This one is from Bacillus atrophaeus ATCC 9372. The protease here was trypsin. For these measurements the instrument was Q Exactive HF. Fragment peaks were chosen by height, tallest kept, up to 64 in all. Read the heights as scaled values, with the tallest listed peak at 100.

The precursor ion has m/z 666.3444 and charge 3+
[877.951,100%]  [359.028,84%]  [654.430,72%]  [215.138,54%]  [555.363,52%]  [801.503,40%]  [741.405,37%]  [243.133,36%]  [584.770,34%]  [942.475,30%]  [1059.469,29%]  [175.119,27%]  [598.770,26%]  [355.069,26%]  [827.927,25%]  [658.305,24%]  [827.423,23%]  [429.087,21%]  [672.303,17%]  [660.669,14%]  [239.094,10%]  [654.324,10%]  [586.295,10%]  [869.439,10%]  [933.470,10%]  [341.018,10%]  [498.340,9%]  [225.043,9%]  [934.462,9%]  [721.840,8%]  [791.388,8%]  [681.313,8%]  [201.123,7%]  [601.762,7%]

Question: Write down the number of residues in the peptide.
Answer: Peptide length = 18 residues.

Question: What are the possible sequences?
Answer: LETGDGRSENHFVGPLIR - 99%

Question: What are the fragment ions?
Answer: 175.119 y1 | 215.138 a2 | 243.133 b2 | 498.340 y4 | 555.363 y5 | 598.770 b11(2+) | 654.430 y6 | 660.669 precursor-NH3(3+) | 672.303 b12(2+) | 721.840 b13(2+) | 741.405 y13(2+) | 801.503 y7 | 827.423 y15(2+) | 827.927 y15(2+) M+1 | 869.439 y16-NH3(2+) | 877.951 y16(2+) | 933.470 y17-H2O(2+) | 942.475 y17(2+) | 1059.469 b10